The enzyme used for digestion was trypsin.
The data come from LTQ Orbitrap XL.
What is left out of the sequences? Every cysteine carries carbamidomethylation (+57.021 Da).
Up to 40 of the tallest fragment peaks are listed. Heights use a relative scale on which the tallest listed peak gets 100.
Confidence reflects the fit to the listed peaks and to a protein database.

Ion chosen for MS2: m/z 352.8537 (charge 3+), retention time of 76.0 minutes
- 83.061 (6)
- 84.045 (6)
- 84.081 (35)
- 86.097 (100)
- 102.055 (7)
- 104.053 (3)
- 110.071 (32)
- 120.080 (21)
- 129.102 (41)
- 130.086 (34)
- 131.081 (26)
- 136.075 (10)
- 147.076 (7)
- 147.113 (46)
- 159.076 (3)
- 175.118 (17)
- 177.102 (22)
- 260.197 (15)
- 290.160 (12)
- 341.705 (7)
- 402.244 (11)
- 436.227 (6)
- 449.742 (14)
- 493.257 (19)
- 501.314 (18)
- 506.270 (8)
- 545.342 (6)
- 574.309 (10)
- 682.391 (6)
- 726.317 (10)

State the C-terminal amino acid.
Lysine, written K.

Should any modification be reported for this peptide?
No, nothing to report.

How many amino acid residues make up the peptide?
Residues: 9.

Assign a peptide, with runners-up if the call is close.
1. ASSEHWVLK - confident

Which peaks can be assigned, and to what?
86.097: imm(L/I), 147.113: y1, 129.102: y1-H2O, 84.081: imm(K-NH3), 130.086: y1-NH3, 110.071: imm(H), 131.081: a2, 493.257: y8^2, 260.197: y2, 449.742: y7^2, 102.055: imm(E), 341.705: y5^2, 682.391: y5, 545.342: y4, 84.045: imm(E-H2O), 159.076: b2